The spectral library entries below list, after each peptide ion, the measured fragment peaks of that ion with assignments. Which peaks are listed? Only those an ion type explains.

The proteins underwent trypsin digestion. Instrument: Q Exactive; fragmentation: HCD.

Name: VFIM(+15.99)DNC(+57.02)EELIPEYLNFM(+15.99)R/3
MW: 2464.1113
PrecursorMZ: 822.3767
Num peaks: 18
102.056 23 imm E
120.081 35 imm F
136.076 35 imm Y
175.119 17 y1
390.167 10 int(PEY)
507.265 9 b4
511.260 10 y8-CH4SO++
543.259 38 y8++
583.266 11 y4
795.414 18 y6-CH4SO
859.413 22 y6
924.456 9 y7-CH4SO
988.452 12 y7
1021.514 100 y8-CH4SO
1025.401 10 b8
1085.511 81 y8
1154.450 30 b9
1267.540 9 b10
Probability correct: 99%

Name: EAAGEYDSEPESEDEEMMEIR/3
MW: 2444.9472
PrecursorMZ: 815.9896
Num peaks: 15
102.056 50 a1
175.119 76 y1
288.204 63 y2
417.249 57 y3
440.178 37 b5-H2O
548.288 84 y4
558.205 53 int(PESED)
679.329 100 y5
738.804 49 y12-H2O++
747.810 88 y12++
808.370 90 y6
934.344 39 b9-H2O
937.411 59 y7
1052.439 93 y8
1268.521 87 y10
Probability correct: 99%

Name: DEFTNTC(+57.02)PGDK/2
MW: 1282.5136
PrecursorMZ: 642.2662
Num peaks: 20
102.055 11 imm E
120.081 74 imm F
147.113 9 y1
217.082 73 a2
221.128 15 int(FT-CO)
245.077 100 b2
249.124 14 int(FT)
270.110 12 int(PGD)
392.147 11 b3
398.204 10 y4-H2O
416.215 94 y4
511.225 10 y9-H2O++
576.246 25 y5
677.295 30 y6
774.312 11 y7-NH3
791.335 54 y7
875.356 15 y8-NH3
892.383 73 y8
1022.435 8 y9-NH3
1039.450 33 y9
Probability correct: 99%